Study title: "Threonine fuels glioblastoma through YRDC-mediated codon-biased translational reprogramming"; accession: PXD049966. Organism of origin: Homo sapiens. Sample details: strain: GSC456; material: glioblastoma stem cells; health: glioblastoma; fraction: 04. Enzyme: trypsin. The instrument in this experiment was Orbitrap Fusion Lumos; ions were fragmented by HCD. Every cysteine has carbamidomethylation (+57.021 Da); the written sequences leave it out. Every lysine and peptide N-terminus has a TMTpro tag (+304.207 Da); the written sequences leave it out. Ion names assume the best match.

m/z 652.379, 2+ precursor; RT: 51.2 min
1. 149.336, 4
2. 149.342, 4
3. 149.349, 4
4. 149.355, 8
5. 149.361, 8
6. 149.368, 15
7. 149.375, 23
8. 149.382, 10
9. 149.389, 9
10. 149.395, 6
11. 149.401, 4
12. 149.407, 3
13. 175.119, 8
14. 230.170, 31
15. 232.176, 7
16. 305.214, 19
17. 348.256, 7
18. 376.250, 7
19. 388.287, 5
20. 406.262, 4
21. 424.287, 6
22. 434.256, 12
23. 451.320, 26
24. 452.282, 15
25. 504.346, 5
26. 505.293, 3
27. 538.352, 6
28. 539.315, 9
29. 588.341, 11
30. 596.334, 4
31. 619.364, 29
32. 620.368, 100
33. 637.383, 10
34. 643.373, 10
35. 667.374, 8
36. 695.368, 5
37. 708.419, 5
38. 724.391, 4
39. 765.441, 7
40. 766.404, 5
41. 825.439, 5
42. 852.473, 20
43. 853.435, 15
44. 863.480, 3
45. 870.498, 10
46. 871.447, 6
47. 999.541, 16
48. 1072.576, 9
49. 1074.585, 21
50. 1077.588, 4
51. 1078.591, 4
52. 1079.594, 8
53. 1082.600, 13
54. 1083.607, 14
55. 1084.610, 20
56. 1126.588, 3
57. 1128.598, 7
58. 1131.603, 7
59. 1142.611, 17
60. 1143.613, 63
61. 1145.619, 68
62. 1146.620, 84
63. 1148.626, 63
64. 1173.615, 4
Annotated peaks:
y1	451.320
y3	637.383
y4	708.419
y5	765.441
y6	852.473
b1	452.282
b2	539.315
b3	596.334
b4	667.374
b5	724.391
b6	853.435
a1	424.287
a6	825.439
prec-H2O 2+	643.373
tag ion	305.214
Candidate: FSGAGEK, probability 99%
Mods: only the fixed ones
Monoisotopic mass: 1302.7429 Da
Share of listed intensity explained: 17%
Bond coverage: 6 of 6
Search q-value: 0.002
Cleavage: one end was not made by the enzyme
Order taken from the database: none